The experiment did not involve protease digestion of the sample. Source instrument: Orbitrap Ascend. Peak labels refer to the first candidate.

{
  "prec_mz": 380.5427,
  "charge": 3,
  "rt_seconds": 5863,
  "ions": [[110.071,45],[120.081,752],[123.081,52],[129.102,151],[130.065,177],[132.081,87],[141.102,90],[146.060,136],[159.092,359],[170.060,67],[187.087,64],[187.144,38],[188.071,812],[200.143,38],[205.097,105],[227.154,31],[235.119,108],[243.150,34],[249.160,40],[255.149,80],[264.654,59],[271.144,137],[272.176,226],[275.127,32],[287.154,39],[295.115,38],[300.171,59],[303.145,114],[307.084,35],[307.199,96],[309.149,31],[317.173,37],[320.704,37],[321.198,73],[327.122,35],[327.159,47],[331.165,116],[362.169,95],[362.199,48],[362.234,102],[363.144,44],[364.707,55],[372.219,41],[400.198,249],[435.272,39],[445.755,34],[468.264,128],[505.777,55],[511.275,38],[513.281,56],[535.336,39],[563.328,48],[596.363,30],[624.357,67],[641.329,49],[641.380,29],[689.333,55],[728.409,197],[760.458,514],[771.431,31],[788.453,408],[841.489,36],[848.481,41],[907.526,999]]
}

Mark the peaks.
y1 at 205.097 | b5^2+ at 264.654 | b6 at 641.380 | b6^2+ at 321.198 | b7 at 788.453 | b8^2+ at 468.264 | y1-H2O at 187.087 | b5-NH3 at 511.275 | b6-NH3 at 624.357 | b7-NH3 at 771.431 | a7 at 760.458 | imm(F) at 120.081 | imm(W) at 159.092

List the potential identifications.
RSARGIFFW
Confidence in the match: 0.99

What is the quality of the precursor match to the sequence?
The calculated m/z equals 380.5418; accordingly, the error equals +2.3 ppm.

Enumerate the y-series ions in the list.
y1.

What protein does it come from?
Galactocerebrosidase (GALC, P54803), residues 590 to 598.